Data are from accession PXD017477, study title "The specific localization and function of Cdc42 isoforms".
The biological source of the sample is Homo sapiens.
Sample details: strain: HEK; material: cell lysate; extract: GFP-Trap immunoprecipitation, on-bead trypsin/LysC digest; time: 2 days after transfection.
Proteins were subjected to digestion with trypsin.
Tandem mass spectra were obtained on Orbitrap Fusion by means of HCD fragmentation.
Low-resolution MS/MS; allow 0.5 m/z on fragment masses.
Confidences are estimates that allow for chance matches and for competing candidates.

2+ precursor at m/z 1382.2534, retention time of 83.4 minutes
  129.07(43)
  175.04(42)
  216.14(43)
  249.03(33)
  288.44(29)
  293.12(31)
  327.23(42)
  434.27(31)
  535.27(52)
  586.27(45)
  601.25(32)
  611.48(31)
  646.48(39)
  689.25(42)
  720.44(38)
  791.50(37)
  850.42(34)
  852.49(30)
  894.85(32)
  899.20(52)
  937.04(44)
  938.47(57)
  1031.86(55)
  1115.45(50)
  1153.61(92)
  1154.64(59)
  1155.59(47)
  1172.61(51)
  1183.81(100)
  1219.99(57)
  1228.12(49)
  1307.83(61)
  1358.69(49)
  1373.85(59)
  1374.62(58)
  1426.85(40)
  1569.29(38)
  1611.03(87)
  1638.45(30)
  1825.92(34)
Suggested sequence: NLVAHGQAFSKPILDLGAEALIMQAR, probability 90%
PTMs: none; Elemental formula: C123H203N35O35S; Calculated monoisotopic mass: 2762.4902 Da; Precursor error: +0.8 ppm; Matched intensity: 38%; Bond coverage: 10 of 25; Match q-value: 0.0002; From protein: Armadillo repeat-containing protein 6 (ARMC6, Q6NXE6)
Peak labels: 175.04 -> y1 +R; 1172.61 -> y11; 1611.03 -> y15; 1825.92 -> y17 +SK; 1183.81 -> y22^2; 327.23 -> b3 +NLV; 535.27 -> b5 +AH; 720.44 -> b7 +GQ; 791.50 -> b8 +A; 938.47 -> b9 +F; 1153.61 -> b11 +SK; 852.49 -> b16^2; 1154.64 -> b11 M+1